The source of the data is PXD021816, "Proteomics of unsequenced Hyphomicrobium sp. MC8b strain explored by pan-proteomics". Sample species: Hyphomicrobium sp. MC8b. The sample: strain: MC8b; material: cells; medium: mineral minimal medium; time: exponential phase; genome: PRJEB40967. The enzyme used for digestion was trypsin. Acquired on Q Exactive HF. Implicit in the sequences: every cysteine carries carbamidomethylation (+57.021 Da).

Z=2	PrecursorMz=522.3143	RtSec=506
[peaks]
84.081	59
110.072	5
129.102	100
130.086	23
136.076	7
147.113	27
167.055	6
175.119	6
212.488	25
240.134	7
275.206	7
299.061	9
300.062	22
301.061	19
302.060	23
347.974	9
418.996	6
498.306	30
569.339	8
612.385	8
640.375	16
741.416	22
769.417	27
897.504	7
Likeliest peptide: RIIDAAEKK
How sure: 99%
Modifications: none
Elemental formula: C45H82N14O14
Calculated mass: 1042.6135 Da
Mass error: +0.5 ppm
Cleavages seen: 5 of 8
Observed mass: 1042.614 Da
Peaks accounted for: 129.102 (y1-H2O+); 84.081 (immonium K-NH3); 498.306 (b4+); 147.113 (y1+); 769.417 (b7+); 130.086 (y1-NH3+); 640.375 (b6+); 569.339 (b5+); 275.206 (y2+); 897.504 (b8+)